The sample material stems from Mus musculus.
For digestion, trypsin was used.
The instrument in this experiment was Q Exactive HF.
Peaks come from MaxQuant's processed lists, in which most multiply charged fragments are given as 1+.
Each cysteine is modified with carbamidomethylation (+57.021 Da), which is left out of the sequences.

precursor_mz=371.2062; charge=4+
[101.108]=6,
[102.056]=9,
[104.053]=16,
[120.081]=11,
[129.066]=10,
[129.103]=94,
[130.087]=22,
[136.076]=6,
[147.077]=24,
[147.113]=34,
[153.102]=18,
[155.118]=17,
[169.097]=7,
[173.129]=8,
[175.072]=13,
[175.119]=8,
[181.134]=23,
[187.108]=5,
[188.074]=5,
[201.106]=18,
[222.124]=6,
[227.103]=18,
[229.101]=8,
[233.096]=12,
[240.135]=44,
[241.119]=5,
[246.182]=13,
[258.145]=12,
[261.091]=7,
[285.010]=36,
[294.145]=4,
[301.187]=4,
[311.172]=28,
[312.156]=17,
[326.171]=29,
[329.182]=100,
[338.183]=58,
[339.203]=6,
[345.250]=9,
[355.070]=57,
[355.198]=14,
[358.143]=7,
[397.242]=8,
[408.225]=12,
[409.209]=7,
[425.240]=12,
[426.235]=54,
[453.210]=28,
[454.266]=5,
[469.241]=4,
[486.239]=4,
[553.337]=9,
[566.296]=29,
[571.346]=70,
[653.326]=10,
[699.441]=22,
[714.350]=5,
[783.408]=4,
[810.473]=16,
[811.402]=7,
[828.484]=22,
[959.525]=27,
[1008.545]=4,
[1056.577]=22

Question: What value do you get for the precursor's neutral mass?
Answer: 1480.796 Da, the result of (m/z minus 1.00728) times 4.

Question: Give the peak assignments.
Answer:
b3: 329.182
y1-H2O: 129.103
y5: 571.346
b4: 426.235
b2-H2O: 240.135
y1: 147.113
int(PEV): 326.171
b3-H2O: 311.172
y8: 959.525
y1-NH3: 130.087
y6: 699.441
y9: 1056.577
y7: 828.484
int(PM-CO): 201.106
int(PE): 227.103
b3-NH3: 312.156
y7-H2O: 810.473
immonium M: 104.053
int(EKP): 355.198
y2: 246.182
b4-H2O: 408.225
b2: 258.145
int(ME-CO): 233.096
int(PEVV): 425.240
immonium E: 102.056
y3: 345.250
y5-H2O: 553.337
y3²⁺: 173.129
int(PM): 229.101
int(PME): 358.143
b4-NH3: 409.209
int(AP): 169.097
int(ME): 261.091
a1: 101.108
b2-NH3: 241.119
int(KPEV): 454.266
int(PMEK): 486.239
a3: 301.187

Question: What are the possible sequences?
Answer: KEAPPMEKPEVVK (very high)

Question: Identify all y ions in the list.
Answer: y1, y2, y3, y5, y6, y7, y8 and y9.

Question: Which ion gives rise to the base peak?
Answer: m/z 329.182 corresponds to b3, i.e. the first 3 residues (KEA), charge 1+.